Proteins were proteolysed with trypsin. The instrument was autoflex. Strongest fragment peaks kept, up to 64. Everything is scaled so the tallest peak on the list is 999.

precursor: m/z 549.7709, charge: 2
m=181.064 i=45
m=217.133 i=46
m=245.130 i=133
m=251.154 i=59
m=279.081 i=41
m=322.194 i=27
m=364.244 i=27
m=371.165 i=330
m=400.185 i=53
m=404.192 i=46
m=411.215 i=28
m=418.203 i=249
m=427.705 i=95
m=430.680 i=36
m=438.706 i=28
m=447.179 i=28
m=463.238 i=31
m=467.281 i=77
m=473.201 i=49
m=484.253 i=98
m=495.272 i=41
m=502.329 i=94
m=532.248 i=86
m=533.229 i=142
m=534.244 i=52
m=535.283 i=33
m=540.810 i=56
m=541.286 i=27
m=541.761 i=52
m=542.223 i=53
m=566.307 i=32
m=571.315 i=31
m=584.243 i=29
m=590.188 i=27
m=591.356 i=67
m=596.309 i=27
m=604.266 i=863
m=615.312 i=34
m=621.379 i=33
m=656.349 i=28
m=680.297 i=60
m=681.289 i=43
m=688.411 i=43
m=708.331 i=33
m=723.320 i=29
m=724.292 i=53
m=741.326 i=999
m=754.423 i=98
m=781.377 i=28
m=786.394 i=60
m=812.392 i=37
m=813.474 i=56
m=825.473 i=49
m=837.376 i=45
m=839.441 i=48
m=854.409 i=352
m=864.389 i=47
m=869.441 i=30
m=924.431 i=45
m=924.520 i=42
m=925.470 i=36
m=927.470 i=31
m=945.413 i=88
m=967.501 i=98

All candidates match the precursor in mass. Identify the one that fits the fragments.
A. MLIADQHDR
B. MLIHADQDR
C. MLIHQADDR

Candidate B. b and y ions matched to peaks: 8 for A, 13 for B and 10 for C.

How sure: very strong
Fragment assignments: a2+ at 217.133 | b2+ at 245.130 | y6++ at 371.165 | y3+ at 418.203 | y7++ at 427.705 | a4+ at 467.281 | y8++ at 484.253 | b4+ at 495.272 | y4+ at 533.229 | b5+ at 566.307 | y5+ at 604.266 | y6-H2O+ at 723.320 | y6-NH3+ at 724.292 | y6+ at 741.326 | y7-NH3+ at 837.376 | y7+ at 854.409 | b8+ at 924.431 | y8+ at 967.501